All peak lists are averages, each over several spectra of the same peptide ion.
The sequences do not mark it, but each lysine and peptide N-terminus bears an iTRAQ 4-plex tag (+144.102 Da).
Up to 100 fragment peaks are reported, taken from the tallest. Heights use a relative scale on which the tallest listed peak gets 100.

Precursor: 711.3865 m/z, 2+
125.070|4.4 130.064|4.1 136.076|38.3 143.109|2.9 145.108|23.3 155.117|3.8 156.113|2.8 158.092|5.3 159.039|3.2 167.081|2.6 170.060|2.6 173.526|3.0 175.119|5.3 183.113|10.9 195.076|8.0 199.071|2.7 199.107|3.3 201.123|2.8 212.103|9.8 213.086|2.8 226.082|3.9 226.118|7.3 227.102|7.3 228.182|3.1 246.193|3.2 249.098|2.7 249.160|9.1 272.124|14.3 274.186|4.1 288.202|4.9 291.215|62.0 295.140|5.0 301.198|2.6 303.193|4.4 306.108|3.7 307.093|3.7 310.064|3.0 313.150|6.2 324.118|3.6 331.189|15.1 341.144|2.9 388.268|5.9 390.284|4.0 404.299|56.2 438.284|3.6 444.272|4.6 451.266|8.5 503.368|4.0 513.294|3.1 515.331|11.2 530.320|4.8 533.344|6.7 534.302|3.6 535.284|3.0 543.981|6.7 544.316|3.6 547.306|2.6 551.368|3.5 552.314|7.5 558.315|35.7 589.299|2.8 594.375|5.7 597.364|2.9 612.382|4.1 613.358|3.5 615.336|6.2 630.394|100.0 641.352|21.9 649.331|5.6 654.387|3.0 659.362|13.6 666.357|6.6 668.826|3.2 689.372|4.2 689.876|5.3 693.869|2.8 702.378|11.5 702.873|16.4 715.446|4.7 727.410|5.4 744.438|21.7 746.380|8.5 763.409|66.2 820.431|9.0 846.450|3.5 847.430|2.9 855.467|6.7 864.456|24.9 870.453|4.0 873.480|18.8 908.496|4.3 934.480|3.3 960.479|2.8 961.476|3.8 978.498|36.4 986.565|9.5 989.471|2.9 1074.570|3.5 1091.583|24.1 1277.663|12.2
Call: WLNTPNTYLR
How sure: confident, 99%
Calculated monoisotopic mass: 1420.7585 Da
Cleavages seen: 9 of 9
Order not shown by the fragments: none
Peak assignments:
immonium Y: 136.08
whole tag: 145.11
y1-NH3+: 158.09
y1+: 175.12
int. TP: 199.11
int. PN: 212.10
y2+: 288.20
int. NTP-H2O: 295.14
a1+: 303.19
int. NTP: 313.15
b1+: 331.19
b2+: 444.27
y3+: 451.27
a3+: 530.32
y4-H2O+: 534.30
y4-NH3+: 535.28
y4+: 552.31
b3+: 558.32
int. PNTYL: 589.30
b4-H2O+: 641.35
y5-NH3+: 649.33
b4+: 659.36
y5+: 666.36
prec-H2O++: 702.38
prec-NH3++: 702.87
y6-NH3+: 746.38
y6+: 763.41
y7-H2O+: 846.45
y7-NH3+: 847.43
y7+: 864.46
b6+: 870.45
y8-H2O+: 960.48
y8-NH3+: 961.48
y8+: 978.50
y9+: 1091.58

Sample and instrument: The biological material was derived from Plasmodium falciparum. Fragmentation = HCD.